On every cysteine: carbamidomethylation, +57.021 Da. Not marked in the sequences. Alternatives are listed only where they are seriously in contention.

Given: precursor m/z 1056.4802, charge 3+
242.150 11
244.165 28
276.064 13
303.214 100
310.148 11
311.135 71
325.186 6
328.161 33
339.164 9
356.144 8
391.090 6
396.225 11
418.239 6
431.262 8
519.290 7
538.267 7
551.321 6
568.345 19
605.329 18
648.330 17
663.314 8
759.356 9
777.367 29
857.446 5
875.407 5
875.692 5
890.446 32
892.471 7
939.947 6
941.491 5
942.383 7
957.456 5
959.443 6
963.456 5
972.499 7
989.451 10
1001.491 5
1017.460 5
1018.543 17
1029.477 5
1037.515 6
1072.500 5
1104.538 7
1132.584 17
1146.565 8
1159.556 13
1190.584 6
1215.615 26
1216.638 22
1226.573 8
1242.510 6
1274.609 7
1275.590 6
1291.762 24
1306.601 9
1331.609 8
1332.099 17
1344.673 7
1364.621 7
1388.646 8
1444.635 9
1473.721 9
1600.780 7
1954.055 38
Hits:
  QAQIDCDEAQETLQEQM(+15.99)NKLEETDKR selected as M+1	low, 60%
  QAQIDCDEAQ(+0.98)ETLQEQM(+15.99)NKLEETDKR	very low, 15%
  QAQIDCDEAQETLQ(+0.98)EQM(+15.99)NKLEETDKR	very low, 5%
  something unlisted	very low, 20%
Precursor neutral mass: 3166.419 Da (M+1 peak)
Peaks accounted for (best match):
303.21  y2+
418.24  y3+
519.29  y4+
648.33  y5+
777.37  y6+
890.45  y7+
1018.54  y8+
1132.58  y9+
939.95  y15++
328.16  b3+
759.36  y6-H2O+
1600.78  y13-CH4SO+
1159.56  y19-H2O++
310.15  b3-H2O+
311.14  b3-NH3+
538.27  b5-H2O+
242.15  int(QI)
276.06  int(DC)
391.09  int(DCD)

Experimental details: The sample was obtained from Schistosoma mansoni. The sample: material: male head; time: adult, 45 days after mouse infection; sex: male. Proteins were proteolysed with trypsin.